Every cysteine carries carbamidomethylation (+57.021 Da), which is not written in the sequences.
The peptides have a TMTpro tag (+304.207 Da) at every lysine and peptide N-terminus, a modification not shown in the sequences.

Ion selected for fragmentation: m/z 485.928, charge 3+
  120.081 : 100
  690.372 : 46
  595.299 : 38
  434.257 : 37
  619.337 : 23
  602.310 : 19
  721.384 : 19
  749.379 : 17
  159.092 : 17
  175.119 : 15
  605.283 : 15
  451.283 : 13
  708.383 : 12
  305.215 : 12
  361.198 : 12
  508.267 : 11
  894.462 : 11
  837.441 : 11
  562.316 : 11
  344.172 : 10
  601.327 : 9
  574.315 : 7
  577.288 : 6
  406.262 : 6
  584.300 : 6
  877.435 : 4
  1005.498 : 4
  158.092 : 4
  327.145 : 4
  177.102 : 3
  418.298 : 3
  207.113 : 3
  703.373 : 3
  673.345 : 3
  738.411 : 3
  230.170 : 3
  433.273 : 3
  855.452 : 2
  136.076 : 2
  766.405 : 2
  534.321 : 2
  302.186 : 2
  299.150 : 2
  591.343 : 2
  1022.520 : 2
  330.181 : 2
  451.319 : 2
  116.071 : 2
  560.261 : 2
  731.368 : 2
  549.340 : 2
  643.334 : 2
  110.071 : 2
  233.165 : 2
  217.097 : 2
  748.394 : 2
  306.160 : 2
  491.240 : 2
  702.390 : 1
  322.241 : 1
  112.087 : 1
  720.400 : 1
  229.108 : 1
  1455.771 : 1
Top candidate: EQGFLS(-h2o)FWR
Match confidence: medium
Also possible: nothing close
Precursor neutral mass: 1454.762 Da
What each peak is:
  112.087 R-NH3 immonium
  120.081 F immonium
  158.092 y1-NH3+
  159.092 W immonium
  175.119 y1+
  217.097 int. S(-h2o)F
  305.215 tag ion
  330.181 int. FLS(-h2o)
  344.172 y2-NH3+
  361.198 y2+
  406.262 a1+
  434.257 b1+
  491.240 y3-NH3+
  508.267 y3+
  534.321 a2+
  560.261 y4-NH3+
  562.316 b2+
  577.288 y4+
  591.343 a3+
  601.327 b3-H2O+
  602.310 b3-NH3+
  619.337 b3+
  673.345 y5-NH3+
  690.372 y5+
  738.411 a4+
  748.394 b4-H2O+
  749.379 b4-NH3+
  766.405 b4+
  837.441 y6+
  877.435 y7-NH3+
  894.462 y7+
  1005.498 y8-NH3+
  1022.520 y8+
  1455.771 precursor+

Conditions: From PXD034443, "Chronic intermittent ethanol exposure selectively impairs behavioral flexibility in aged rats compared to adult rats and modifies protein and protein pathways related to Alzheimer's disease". The sample is from Rattus norvegicus. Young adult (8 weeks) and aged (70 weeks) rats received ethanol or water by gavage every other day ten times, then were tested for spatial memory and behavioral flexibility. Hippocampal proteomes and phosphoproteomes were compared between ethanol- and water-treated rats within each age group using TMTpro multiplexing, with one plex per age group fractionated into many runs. Sample details: material: hippocampus; time: young adult (8 weeks old at start); tmt mix: ethanol gavage and water gavage rats; fraction: 14. The protease used was trypsin. Mass spectrometer: Q Exactive HF.